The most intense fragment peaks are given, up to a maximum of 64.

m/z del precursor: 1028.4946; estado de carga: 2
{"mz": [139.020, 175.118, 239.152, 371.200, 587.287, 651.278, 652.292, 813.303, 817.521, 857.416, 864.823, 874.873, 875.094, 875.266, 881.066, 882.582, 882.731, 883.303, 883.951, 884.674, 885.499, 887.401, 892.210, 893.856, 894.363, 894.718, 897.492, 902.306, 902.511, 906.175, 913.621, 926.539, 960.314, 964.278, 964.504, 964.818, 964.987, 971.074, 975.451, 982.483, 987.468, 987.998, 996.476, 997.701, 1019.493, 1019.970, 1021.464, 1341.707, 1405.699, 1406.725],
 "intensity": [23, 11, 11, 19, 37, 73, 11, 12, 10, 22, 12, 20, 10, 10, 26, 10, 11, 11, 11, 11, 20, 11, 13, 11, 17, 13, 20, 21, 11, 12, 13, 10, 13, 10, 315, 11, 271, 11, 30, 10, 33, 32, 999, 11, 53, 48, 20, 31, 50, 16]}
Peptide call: VRDVILAM[+15.9949]TSSTDSQM[+15.9949]NR (0.60)
Assignments: [(175.118, "y1+"), (651.278, "y5+"), (371.200, "b3+"), (1405.699, "b13+"), (587.287, "y5-CH4SO+"), (239.152, "b2-NH3+"), (897.492, "b8-NH3+"), (1341.707, "b13-CH4SO+"), (1019.493, "prec-H2O++"), (1019.970, "prec-NH3++")]

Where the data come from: Sample: Bacillus subtilis. Protease used: trypsin. Which instrument? Q Exactive.